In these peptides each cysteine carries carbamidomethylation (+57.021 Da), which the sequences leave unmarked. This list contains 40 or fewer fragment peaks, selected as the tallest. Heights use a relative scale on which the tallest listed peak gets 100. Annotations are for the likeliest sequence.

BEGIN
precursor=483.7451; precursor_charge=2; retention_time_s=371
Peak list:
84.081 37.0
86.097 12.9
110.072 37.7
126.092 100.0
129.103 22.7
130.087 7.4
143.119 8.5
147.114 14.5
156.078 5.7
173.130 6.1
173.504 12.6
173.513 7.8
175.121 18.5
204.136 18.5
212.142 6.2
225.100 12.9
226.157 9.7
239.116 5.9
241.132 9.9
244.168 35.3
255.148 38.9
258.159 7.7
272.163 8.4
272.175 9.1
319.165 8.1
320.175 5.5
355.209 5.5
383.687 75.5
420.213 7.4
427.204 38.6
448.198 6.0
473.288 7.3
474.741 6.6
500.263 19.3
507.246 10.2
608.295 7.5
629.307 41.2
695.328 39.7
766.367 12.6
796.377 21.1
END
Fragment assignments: 86.097 imm(L/I); 110.072 imm(H); 173.130 a2; 175.121 y1; 225.100 internal SH; 255.148 y2-17; 272.175 y2; 320.175 b3-18; 383.687 y6^2; 427.204 y7^2; 474.741 prec-18^2; 500.263 y4; 629.307 y5; 766.367 y6
Best match: LSHENNPR (99%)
Modifications: none | Formula: C39H63N15O14 | Intensity explained: 44% | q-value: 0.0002 | Order not fixed by the main ion series: none

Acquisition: The biological material was derived from Saccharomyces cerevisiae. Experimental condition: method: nano C18 LC, Orbitrap Fusion DDA, label-free. For digestion, trypsin was used. Tandem mass spectra were obtained by HCD.